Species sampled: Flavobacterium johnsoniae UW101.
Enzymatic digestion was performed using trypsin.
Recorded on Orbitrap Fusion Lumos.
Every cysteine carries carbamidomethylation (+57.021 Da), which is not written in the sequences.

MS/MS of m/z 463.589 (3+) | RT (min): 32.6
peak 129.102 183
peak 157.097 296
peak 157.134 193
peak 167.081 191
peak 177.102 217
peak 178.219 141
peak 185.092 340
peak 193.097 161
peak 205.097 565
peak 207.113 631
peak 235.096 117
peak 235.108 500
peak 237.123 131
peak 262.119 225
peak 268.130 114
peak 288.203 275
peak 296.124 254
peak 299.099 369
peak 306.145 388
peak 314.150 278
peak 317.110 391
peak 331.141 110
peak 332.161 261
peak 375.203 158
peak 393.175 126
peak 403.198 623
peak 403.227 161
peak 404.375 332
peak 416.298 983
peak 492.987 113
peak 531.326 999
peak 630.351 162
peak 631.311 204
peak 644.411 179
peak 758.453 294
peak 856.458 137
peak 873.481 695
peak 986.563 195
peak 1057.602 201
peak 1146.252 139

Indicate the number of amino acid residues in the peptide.
12 residues long.

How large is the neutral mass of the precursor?
With 1.00728 as the proton mass, (m/z − 1.00728) × 3 = 1387.745 Da.

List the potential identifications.
  PSFAIDNLDIRK, probability 0.99

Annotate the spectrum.
416.298 y3 +IRK; 531.326 y4 +D; 644.411 y5 +L; 758.453 y6 +N; 873.481 y7 +D; 986.563 y8 +I; 1057.602 y9 +A; 185.092 b2 +PS; 332.161 b3 +F; 403.198 b4 +A; 631.311 b6 +ID; 129.102 y1-H2O; 856.458 y7-NH3; 167.081 b2-H2O; 314.150 b3-H2O; 157.097 a2; 375.203 a4; 207.113 internal-SF-CO; 235.108 internal-SF; 306.145 internal-SFA

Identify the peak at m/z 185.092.
m/z 185.092 represents b2, namely the first 2 residues (PS), charge 1+.

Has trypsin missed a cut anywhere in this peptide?
It contains 1, located after R11.